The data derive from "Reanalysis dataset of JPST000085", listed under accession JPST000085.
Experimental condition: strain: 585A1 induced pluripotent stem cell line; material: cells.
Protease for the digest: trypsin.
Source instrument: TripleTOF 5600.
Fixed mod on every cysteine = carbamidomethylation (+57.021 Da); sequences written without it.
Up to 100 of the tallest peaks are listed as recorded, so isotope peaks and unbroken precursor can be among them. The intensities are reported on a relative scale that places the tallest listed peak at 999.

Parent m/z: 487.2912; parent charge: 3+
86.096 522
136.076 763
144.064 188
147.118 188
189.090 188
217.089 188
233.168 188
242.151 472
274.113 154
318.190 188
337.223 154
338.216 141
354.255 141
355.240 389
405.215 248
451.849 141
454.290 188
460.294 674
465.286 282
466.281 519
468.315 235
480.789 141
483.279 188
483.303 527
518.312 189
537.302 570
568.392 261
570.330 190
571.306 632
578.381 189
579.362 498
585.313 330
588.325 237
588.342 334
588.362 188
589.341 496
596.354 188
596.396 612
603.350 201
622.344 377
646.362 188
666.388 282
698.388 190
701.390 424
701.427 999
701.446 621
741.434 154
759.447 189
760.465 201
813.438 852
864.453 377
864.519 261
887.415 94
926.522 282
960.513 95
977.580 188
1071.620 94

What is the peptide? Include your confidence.
* QLLQLYLQALEK (prob. 99%)

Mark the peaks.
imm. L/I = 86.096, imm. Y = 136.076, b2 = 242.151, b3-H2O = 337.223, b3-NH3 = 338.216, b3 = 355.240, int. QLY = 405.215, b4-H2O = 465.286, b4 = 483.303, y5-H2O = 570.330, y5-NH3 = 571.306, b5-H2O = 578.381, b5-NH3 = 579.362, y5 = 588.342, y6 = 701.427, b6-H2O = 741.434, b6 = 759.447, y8 = 977.580, b9 = 1071.620